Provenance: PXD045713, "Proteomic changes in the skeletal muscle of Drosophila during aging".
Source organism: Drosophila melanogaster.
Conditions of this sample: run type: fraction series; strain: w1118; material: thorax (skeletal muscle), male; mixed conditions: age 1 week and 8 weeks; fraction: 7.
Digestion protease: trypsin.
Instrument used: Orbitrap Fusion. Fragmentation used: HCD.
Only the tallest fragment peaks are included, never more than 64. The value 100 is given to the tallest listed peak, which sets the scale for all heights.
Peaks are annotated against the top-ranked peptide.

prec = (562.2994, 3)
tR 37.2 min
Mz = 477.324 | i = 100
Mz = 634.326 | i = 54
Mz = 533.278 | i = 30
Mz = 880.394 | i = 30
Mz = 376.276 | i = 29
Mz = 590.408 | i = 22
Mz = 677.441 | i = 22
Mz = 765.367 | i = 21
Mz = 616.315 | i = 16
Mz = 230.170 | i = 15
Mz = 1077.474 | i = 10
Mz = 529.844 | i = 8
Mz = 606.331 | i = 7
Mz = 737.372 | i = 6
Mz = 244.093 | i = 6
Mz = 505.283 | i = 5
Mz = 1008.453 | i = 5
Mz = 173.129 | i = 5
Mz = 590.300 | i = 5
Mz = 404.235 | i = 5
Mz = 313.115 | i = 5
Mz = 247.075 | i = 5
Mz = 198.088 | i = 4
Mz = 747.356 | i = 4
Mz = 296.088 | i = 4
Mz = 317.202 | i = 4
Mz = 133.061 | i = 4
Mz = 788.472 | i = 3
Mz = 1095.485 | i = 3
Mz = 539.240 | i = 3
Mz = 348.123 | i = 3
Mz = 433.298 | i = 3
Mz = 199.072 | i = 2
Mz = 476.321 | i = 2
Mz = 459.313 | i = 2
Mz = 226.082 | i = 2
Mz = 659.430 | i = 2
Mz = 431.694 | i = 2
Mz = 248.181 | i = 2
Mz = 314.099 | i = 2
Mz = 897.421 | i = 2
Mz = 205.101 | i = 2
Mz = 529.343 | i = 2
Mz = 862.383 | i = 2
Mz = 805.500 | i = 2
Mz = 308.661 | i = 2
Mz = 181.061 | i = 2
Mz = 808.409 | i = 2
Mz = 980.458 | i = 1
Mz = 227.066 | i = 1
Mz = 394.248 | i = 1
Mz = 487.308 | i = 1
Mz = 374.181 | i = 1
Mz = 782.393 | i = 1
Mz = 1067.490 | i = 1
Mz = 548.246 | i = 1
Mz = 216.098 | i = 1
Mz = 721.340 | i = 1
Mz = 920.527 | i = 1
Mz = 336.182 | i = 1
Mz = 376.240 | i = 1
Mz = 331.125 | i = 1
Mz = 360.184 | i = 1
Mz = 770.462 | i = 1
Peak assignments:
mz,ion
198.088,int(QS-H2O)
216.098,int(QS)
230.170,cleaved tag
244.093,int(DQ)
247.075,int(MD)
313.115,int(DQS-H2O)
317.202,b1
331.125,int(DQS)
348.123,int(TMD)
376.240,a2
376.276,y1
394.248,y5-H2O++
404.235,b2
459.313,y2-H2O
477.324,y2
505.283,a3
533.278,b3
590.408,y3
606.331,a4
616.315,b4-H2O
634.326,b4
659.430,y4-H2O
677.441,y4
737.372,a5
747.356,b5-H2O
765.367,b5
788.472,y5-NH3
805.500,y5
862.383,b6-H2O
880.394,b6
920.527,y6
980.458,a7
1008.453,b7
1067.490,a8
1077.474,b8-H2O
1095.485,b8
Best hit: [TMT6plex]-SSETMDQSITK[TMT6plex] (0.99)
Molecular formula: C64[13C]8H123N15[15N]2O26S
Error: +0.5 ppm
Matched intensity: 87%
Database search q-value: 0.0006
Protein: Protein Rae1 (Rae1, Q9W2E7)
Position in protein: 289-299
Species: Drosophila melanogaster
Residues the ladder does not order: none